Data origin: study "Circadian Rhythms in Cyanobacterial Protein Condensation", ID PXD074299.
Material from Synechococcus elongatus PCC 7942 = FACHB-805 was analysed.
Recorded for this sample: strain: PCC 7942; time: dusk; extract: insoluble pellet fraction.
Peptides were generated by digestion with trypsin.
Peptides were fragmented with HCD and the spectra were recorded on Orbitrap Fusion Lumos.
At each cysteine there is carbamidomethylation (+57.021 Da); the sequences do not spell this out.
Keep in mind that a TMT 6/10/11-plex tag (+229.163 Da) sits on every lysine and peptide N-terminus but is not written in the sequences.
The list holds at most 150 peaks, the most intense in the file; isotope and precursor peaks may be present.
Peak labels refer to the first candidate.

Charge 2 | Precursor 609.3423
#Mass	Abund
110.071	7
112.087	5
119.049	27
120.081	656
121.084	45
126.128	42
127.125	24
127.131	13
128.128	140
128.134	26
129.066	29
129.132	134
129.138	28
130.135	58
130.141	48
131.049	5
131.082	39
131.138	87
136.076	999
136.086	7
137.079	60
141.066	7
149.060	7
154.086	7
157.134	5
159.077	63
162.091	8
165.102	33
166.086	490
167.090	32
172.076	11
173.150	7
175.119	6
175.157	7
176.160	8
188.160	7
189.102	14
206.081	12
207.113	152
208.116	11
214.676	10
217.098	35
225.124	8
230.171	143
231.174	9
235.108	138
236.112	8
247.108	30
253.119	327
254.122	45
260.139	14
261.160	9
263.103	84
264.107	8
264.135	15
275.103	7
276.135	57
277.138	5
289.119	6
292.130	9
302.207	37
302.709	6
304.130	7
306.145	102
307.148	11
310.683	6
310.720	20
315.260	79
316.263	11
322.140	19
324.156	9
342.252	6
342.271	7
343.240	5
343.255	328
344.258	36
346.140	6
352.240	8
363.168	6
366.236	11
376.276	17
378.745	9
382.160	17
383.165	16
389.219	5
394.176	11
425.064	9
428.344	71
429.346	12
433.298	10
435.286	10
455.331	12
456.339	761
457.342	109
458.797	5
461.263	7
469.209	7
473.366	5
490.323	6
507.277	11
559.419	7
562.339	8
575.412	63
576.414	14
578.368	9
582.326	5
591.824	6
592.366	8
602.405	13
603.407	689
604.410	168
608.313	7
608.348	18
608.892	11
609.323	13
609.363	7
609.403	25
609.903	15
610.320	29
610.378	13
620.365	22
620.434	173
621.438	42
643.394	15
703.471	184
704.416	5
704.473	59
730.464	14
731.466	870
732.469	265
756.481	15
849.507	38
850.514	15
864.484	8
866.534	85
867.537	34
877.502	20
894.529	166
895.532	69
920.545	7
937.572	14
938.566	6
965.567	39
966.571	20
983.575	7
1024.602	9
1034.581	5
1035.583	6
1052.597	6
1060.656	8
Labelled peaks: immonium Y at 136.076, b4 at 731.466, b2 at 456.339, b3 at 603.407, immonium F at 120.081, y1 at 166.086, b1 at 343.255, y2 at 253.119, b4 isotope at 732.469, a4 at 703.471, b3 isotope at 604.410, b5 at 894.529, whole tag at 230.171, reporter at 128.128, y2-H2O at 235.108, reporter at 129.132, b2 isotope at 457.342, y3-H2O at 306.145, reporter at 131.138, a5 at 866.534, a1 at 315.260, a2 at 428.344, b5 isotope at 895.532, int. AS at 159.077, a3 at 575.412, immonium Y isotope at 137.079, a4 isotope at 704.473, reporter at 130.135, int. FQ at 276.135, reporter at 130.141, immonium F isotope at 121.084, y2 isotope at 254.122, reporter at 126.128, b6 at 965.567, int. AS-CO at 131.082, b1 isotope at 344.258, a5 isotope at 867.537, y1 isotope at 167.090, reporter at 129.138, reporter at 128.134, reporter at 127.125, b6 isotope at 966.571, b5-NH3 at 877.502, int. YAS at 322.140, int. QY-CO at 264.135, a6 at 937.572, a3 isotope at 576.414, reporter at 127.131, a2 isotope at 429.346, a1 isotope at 316.263, y3-H2O isotope at 307.148, y3 at 324.156, int. QY at 292.130, int. IF at 261.160, whole tag isotope at 231.174, a7 at 1024.602, y2-H2O isotope at 236.112, y4-H2O at 469.209, int. YAS-H2O at 304.130, int. AS-H2O at 141.066, a6 isotope at 938.566, int. QYA at 363.168, b7 at 1052.597, b7-H2O isotope at 1035.583, int. IFQ at 389.219, int. FQ isotope at 277.138, b7-H2O at 1034.581
Peptide: LIFQYASF - high
PTMs: only the fixed ones; Matched intensity: 85%; Bond coverage: 7 of 7; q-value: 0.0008; Termini: one end was not made by the enzyme; Residues whose order the peaks leave open: none